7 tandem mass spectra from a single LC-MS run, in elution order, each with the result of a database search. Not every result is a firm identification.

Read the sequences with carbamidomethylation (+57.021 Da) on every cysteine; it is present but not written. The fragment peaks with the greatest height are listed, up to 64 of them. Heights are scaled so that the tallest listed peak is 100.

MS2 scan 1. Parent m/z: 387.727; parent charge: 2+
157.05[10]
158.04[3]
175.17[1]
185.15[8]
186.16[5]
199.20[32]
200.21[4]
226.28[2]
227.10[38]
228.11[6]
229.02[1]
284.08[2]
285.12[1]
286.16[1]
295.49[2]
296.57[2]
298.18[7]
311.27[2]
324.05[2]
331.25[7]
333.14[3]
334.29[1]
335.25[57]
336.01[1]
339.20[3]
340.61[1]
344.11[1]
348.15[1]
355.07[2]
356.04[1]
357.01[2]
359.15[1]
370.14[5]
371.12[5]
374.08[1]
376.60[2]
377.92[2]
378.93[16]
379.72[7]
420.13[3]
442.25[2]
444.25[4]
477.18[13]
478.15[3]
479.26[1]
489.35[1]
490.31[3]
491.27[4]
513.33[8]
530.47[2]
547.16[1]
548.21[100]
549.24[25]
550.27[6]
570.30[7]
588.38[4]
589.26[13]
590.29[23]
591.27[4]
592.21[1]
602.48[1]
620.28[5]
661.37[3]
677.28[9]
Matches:
- VALASASR (55%)
- none of these (45%)
Fragment ions:
- 378.93: p-18^2+
- 157.05: y1-18
- 513.33: b6
- 491.27: y5
- 420.13: y4
- 333.14: y3
- 284.08: b3

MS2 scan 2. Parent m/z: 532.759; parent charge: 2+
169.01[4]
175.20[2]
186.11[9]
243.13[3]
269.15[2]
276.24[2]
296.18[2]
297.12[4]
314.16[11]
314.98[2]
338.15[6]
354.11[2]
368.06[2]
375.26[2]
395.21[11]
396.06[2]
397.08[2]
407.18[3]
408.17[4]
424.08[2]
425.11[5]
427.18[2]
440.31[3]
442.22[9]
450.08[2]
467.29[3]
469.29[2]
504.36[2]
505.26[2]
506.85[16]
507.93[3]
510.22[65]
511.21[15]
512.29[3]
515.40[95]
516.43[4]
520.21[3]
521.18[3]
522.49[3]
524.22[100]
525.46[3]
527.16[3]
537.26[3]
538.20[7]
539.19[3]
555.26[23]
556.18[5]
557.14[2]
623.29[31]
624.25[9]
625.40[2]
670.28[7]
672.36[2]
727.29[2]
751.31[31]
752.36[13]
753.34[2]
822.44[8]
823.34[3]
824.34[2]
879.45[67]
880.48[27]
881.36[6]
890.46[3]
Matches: no peptide assigned

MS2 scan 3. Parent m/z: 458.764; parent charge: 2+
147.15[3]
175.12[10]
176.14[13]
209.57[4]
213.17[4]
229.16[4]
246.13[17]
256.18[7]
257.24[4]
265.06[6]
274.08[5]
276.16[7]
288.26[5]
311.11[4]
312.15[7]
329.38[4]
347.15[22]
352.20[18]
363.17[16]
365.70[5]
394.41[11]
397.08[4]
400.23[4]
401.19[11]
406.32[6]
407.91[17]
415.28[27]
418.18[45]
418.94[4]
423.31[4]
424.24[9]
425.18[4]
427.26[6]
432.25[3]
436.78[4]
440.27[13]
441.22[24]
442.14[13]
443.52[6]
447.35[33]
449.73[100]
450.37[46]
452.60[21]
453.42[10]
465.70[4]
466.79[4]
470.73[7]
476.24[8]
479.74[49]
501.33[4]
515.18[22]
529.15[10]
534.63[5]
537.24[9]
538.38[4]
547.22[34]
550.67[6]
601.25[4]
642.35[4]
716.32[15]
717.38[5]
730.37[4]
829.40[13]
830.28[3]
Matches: not identified

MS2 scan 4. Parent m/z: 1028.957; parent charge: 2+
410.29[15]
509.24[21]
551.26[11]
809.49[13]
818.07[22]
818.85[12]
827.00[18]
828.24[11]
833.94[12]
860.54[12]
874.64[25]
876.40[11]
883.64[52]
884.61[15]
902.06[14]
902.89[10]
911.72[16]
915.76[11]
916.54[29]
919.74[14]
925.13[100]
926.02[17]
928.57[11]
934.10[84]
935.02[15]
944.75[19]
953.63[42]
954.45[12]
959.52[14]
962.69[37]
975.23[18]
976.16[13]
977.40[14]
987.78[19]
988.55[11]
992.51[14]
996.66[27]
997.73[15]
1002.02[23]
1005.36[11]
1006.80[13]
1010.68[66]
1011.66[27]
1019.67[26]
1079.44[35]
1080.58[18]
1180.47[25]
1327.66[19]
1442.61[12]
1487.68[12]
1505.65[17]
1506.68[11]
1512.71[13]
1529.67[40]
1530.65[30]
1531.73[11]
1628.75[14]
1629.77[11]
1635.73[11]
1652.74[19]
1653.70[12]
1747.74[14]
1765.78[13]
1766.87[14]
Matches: unassigned

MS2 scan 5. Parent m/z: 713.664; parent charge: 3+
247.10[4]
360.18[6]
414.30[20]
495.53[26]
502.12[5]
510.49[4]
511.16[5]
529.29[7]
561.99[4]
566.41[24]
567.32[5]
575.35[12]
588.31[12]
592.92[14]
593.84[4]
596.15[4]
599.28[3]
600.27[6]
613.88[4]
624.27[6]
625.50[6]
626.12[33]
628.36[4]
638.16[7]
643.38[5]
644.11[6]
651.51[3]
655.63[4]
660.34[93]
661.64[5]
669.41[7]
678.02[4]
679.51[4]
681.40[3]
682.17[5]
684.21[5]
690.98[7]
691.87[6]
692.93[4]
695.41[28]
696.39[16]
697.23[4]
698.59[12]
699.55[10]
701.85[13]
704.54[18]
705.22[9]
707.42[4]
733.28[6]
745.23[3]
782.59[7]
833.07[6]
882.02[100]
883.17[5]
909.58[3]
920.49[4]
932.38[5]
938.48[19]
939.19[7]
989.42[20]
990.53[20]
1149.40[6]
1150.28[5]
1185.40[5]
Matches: no reliable match

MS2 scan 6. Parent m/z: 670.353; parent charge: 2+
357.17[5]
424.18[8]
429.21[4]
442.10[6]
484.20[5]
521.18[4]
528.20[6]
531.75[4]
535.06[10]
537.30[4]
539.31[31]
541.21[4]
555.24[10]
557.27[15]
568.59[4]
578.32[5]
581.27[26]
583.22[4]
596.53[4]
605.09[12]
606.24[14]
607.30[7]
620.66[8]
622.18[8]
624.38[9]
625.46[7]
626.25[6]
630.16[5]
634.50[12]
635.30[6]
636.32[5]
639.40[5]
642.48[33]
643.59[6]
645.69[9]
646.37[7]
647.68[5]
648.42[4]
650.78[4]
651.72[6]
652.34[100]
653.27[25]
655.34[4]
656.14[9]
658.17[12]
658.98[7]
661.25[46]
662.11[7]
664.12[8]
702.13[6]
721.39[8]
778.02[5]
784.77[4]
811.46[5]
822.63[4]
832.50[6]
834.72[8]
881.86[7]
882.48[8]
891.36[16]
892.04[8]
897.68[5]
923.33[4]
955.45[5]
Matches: none found

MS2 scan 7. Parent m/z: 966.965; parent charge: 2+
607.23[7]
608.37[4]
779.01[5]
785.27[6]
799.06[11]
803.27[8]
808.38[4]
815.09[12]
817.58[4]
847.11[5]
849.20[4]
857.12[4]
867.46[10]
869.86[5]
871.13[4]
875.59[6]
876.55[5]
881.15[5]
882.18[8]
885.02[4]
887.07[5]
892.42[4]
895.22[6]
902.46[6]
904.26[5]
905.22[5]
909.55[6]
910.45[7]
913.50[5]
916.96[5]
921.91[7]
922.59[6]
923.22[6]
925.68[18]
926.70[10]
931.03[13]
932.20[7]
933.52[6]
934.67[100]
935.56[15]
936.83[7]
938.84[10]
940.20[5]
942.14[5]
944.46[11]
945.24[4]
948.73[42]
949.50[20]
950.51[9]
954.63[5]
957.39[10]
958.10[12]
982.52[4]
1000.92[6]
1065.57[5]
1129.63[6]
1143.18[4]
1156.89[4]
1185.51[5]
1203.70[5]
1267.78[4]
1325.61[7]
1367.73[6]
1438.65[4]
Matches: not identified

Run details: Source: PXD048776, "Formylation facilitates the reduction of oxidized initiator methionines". The origin of the sample is Escherichia coli. The study asks how formylation or acetylation of initiator methionines affects their oxidation and their enzymatic reduction by methionine sulfoxide reductases. These two runs appear to be in vitro assays of a formylated MobB N-terminal substrate reduced by MsrA or by MsrB. Sample conditions: method: C18 nanoLC, Orbitrap Fusion Lumos, positive mode, DDA CID. The protease here was trypsin. For these spectra the fragmentation method was CID. Fragments were measured at unit resolution, so match them within 0.5 m/z.